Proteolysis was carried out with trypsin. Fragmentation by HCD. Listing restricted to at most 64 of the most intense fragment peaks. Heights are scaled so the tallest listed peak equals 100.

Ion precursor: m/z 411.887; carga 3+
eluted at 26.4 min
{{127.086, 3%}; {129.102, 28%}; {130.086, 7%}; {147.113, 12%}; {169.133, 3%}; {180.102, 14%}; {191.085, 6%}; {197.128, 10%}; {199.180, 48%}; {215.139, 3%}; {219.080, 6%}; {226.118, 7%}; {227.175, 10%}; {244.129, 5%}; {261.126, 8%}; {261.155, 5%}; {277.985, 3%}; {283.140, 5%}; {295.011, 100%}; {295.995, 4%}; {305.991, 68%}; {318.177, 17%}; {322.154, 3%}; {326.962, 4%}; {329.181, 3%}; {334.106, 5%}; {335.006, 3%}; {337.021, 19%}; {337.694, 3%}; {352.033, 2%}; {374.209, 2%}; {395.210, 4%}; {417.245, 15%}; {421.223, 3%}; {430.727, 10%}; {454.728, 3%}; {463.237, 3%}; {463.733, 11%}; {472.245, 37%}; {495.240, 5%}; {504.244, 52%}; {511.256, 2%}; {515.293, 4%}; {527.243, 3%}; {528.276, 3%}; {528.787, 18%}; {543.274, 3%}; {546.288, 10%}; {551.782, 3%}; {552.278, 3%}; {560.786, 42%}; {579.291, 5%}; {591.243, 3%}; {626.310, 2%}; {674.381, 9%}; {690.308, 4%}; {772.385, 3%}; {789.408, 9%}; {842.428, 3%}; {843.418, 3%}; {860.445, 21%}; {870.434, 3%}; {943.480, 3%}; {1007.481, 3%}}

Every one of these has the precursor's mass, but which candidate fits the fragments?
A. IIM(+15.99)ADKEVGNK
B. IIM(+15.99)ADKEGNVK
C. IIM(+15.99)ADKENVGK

Answer: A

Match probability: 0.99
Explained peaks:
ion	m/z
y1-H2O	129.10
y1-NH3	130.09
y1	147.11
int. M(+15.99)A-CO	191.09
a2	199.18
int. M(+15.99)A	219.08
b2	227.18
y2-NH3	244.13
int. IM(+15.99)	261.13
y2	261.16
y3	318.18
y6-NH3^2	329.18
int. M(+15.99)AD	334.11
y6^2	337.69
b3	374.21
y7^2	395.21
y4	417.25
y8^2	430.73
y9-CH4SO^2	472.25
y9-H2O^2	495.24
y9^2	504.24
y5-H2O	528.28
y10-CH4SO^2	528.79
y5	546.29
y10-H2O^2	551.78
y10-NH3^2	552.28
y10^2	560.79
y6	674.38
y7-NH3	772.39
y7	789.41
y8-H2O	842.43
y8-NH3	843.42
y8	860.45
y9-CH4SO	943.48
y9	1007.48